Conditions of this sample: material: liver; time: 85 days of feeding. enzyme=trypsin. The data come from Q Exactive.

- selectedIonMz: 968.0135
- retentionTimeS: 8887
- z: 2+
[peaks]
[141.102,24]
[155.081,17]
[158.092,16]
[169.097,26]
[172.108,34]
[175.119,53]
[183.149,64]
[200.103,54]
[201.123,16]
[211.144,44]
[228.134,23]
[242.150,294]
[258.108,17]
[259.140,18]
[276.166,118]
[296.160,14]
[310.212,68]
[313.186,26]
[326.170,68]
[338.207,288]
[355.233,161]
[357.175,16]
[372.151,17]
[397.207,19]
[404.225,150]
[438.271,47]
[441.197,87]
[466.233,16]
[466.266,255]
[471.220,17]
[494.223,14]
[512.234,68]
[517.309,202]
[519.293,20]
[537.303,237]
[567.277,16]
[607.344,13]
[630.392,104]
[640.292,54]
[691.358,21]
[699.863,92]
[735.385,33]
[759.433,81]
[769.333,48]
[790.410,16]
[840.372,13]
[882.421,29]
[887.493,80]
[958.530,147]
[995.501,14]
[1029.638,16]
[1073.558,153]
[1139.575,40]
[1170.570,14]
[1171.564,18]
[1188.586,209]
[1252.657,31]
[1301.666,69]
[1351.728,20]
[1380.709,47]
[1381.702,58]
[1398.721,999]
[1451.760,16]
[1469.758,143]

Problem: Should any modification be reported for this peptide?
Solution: Yes: cyclisation to pyroglutamate on the N-terminus.

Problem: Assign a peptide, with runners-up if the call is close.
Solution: [Gln->pyro-Glu]-QLLQAPLDDAQEILQTR
Estimated probability: 0.99
Also possible: none in contention

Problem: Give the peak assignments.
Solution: internal-AP-CO 141.10, y1-NH3 158.09, internal-AP 169.10, internal-QA-CO 172.11, y1 175.12, internal-PL-CO 183.15, internal-QA 200.10, internal-PL 211.14, internal-LQ 242.15, internal-QE 258.11, y2-NH3 259.14, y2 276.17, a3 310.21, internal-LQA 313.19, internal-PLD 326.17, b3 338.21, internal-LLQ 355.23, internal-APLD 397.21, y3 404.23, a4 438.27, internal-PLDD 441.20, b4 466.27, internal-PLDDA 512.23, y4 517.31, b5-H2O 519.29, b5 537.30, y5 630.39, internal-PLDDAQ 640.29, y12²⁺ 699.86, y13²⁺ 735.39, y6 759.43, y14-H2O²⁺ 790.41, y7 887.49, y8 958.53, y9 1073.56, y10-H2O 1170.57, y10-NH3 1171.56, y10 1188.59, y11 1301.67, y12-H2O 1380.71, y12-NH3 1381.70, y12 1398.72, y13-H2O 1451.76, y13 1469.76

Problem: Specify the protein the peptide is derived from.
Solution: Protein transport protein SEC23 (sec23b, A0A8C4IAY9), residues 684 to 700.